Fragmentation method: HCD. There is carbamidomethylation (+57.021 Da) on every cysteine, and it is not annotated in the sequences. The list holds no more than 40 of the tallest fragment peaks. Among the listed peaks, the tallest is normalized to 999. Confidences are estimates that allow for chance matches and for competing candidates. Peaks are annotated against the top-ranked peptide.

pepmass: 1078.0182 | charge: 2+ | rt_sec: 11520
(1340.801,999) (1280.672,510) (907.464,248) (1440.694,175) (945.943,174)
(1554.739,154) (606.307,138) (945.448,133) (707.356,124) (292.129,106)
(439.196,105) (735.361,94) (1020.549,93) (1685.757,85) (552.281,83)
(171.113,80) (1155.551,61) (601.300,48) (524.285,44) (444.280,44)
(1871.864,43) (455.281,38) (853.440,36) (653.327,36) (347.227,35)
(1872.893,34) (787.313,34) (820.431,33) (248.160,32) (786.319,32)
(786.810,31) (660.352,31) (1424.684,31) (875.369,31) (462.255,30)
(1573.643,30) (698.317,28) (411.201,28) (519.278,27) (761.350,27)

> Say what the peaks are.
y(2) 248.160, y(3) 347.227, y(4) 462.255, y(5) 519.278, y(6) 606.307, y(7) 707.356, y(8) 820.431, y(9) 907.464, y(10) 1020.549, y(12) 1280.672, y(13) 1440.694, y(14) 1554.739, y(15) 1685.757, y(17) 1871.864, b(2) 171.113, b(6) 601.300, b(8) 875.369, b(7)-NH3 698.317

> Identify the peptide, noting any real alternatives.
1. GLLGEMNCPYLSLTSGDVTK - 99%

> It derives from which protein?
Protein FAM98A (FAM98A, Q8NCA5), residues 81 to 100.